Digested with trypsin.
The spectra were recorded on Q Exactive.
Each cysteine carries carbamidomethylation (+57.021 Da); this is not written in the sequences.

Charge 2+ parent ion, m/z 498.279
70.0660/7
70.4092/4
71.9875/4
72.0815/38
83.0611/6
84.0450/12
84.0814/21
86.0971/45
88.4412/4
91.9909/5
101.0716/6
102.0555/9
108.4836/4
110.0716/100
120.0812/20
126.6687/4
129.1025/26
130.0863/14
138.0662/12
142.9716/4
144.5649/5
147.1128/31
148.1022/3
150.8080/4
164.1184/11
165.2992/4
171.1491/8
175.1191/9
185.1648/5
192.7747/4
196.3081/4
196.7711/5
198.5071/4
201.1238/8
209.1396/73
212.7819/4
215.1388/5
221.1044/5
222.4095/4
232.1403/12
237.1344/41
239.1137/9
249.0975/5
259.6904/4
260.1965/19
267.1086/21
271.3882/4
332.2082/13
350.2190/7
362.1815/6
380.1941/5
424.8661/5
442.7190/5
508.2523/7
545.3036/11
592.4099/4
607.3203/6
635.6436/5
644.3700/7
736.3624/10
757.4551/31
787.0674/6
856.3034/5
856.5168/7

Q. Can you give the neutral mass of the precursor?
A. Subtract 1.00728 from the m/z and multiply the result by 2: 994.543 Da.

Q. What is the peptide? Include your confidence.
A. HELQVELK
Confidence in the match: near certain, 99%
Alternatives: none found

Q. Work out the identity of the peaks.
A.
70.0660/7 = unassigned
70.4092/4 = unassigned
71.9875/4 = unassigned
72.0815/38 = Imm-V
83.0611/6 = unassigned
84.0450/12 = Imm-E-H2O
84.0814/21 = Imm-K-NH3
86.0971/45 = Imm-L/I
88.4412/4 = unassigned
91.9909/5 = unassigned
101.0716/6 = Imm-Q
102.0555/9 = Imm-E
108.4836/4 = unassigned
110.0716/100 = Imm-H
120.0812/20 = unassigned
126.6687/4 = unassigned
129.1025/26 = y1-H2O
130.0863/14 = y1-NH3
138.0662/12 = unassigned
142.9716/4 = unassigned
144.5649/5 = unassigned
147.1128/31 = y1
148.1022/3 = unassigned
150.8080/4 = unassigned
164.1184/11 = unassigned
165.2992/4 = unassigned
171.1491/8 = unassigned
175.1191/9 = unassigned
185.1648/5 = unassigned
192.7747/4 = unassigned
196.3081/4 = unassigned
196.7711/5 = unassigned
198.5071/4 = unassigned
201.1238/8 = unassigned
209.1396/73 = unassigned
212.7819/4 = unassigned
215.1388/5 = unassigned
221.1044/5 = unassigned
222.4095/4 = unassigned
232.1403/12 = unassigned
237.1344/41 = unassigned
239.1137/9 = a2
249.0975/5 = b2-H2O
259.6904/4 = unassigned
260.1965/19 = y2
267.1086/21 = b2
271.3882/4 = unassigned
332.2082/13 = unassigned
350.2190/7 = unassigned
362.1815/6 = b3-H2O
380.1941/5 = b3
424.8661/5 = unassigned
442.7190/5 = unassigned
508.2523/7 = b4
545.3036/11 = unassigned
592.4099/4 = unassigned
607.3203/6 = b5
635.6436/5 = unassigned
644.3700/7 = unassigned
736.3624/10 = b6
757.4551/31 = unassigned
787.0674/6 = unassigned
856.3034/5 = unassigned
856.5168/7 = unassigned
Likely co-fragmented peptide: HVIVLAEGR (2+, m/z 497.30): y1 175.1191, y2 232.1403, b2 237.1344, b3 350.2190, y5 545.3036, y6 644.3700, y7 757.4551